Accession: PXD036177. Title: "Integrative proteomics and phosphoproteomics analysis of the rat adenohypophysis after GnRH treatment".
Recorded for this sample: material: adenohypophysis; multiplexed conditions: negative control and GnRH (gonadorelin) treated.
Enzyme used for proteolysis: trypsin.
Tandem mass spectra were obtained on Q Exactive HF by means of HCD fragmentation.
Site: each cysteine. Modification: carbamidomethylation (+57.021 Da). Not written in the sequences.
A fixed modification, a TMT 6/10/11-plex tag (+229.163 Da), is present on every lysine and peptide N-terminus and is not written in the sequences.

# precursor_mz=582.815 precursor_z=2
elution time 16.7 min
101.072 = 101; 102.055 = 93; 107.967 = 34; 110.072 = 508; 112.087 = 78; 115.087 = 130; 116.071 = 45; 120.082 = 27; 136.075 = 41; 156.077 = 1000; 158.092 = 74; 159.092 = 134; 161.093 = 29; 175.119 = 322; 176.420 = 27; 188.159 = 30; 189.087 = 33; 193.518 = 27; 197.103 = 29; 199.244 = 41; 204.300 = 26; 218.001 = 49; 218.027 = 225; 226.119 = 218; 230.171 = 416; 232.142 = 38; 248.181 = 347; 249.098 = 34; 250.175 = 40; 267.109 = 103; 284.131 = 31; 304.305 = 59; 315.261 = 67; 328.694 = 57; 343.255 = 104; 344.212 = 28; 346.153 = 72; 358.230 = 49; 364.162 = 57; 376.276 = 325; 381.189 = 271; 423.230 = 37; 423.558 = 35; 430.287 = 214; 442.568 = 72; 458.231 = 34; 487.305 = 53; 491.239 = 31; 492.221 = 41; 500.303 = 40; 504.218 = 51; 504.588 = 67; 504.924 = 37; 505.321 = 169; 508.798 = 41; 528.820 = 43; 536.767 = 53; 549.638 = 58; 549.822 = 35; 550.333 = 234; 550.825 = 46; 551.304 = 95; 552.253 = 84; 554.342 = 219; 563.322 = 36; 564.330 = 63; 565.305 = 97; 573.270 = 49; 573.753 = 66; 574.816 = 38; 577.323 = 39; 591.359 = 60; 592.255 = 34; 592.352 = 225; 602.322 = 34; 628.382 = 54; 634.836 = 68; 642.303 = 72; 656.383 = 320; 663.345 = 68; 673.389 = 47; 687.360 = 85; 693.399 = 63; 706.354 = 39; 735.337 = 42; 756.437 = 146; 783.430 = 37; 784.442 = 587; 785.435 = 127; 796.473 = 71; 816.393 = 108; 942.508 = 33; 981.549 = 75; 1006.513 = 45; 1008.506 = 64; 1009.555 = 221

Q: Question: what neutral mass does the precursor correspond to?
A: 1163.615 Da; that is (m/z − 1.00728) times 2.

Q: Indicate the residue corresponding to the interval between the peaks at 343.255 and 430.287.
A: The match is serine (S): gap 87.032, residue mass 87.032.

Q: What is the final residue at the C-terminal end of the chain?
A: That is histidine (H).

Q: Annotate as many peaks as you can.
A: y1 +H (156.077) | y3 +PQ (381.189) | y6 +PEQ (735.337) | b1 +I (343.255) | b2 +S (430.287) | b4 +PE (656.383) | b5 +Q (784.442) | b7 +PQ (1009.555) | y2-NH3 (267.109) | y3-NH3 (364.162) | y4-H2O (491.239) | y4-NH3 (492.221) | a1 (315.261) | imm Q (101.072) | imm E (102.055) | imm H (110.072) | tag ion (230.171)

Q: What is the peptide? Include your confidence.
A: ISPEQPQH, probability 98%

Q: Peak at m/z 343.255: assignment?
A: That peak, m/z 343.255, is b1: the first residue (I), charge 1+.